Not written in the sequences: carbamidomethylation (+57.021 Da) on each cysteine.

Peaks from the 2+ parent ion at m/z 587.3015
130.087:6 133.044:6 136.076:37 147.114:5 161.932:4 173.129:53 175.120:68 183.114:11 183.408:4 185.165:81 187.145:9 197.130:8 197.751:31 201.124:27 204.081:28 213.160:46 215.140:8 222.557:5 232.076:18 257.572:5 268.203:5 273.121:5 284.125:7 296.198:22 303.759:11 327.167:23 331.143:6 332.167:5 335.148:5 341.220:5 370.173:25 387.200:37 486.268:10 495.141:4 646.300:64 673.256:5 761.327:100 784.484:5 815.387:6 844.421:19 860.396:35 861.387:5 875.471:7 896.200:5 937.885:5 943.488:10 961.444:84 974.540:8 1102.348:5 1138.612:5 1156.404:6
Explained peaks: 175.120 = y1 +R, 387.200 = y3 +PD, 486.268 = y4 +V, 646.300 = y5 +C, 761.327 = y6 +D, 860.396 = y7 +V, 961.444 = y8 +T, 213.160 = b2 +VL, 273.121 = y2-NH3, 370.173 = y3-NH3, 296.198 = b3-H2O, 185.165 = a2, 173.129 = TV-CO internal, 183.114 = TV-H2O internal, 187.145 = LT-CO internal, 197.130 = VP internal, 201.124 = TV internal, 215.140 = LT internal, 133.044 = immonium C(cam)
Putative IDs:
1. VLTVDCVPDR	99%
Mods: only the fixed ones
Monoisotopic mass: 1172.5860 Da
Precursor error: +2.1 ppm
Explained intensity: 70%
Bond coverage: 7 of 9
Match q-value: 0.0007
Observed mass: 1172.588 Da
Residues whose order the peaks leave open: V1-L2, P8-D9

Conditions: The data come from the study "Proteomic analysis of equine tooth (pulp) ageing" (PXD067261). The material is from Equus caballus. Label-free proteomics of horse cheek tooth dental pulp to characterise protein changes with ageing and dental disease. Teeth came from mature adult, old healthy and diseased (apical infection) horses, with old healthy teeth as age-matched controls for disease. Recorded for this sample: material: dental pulp of cheek tooth; extract: guanidine hydrochloride extract. Protease for the digest: trypsin. Instrument = Q Exactive HF.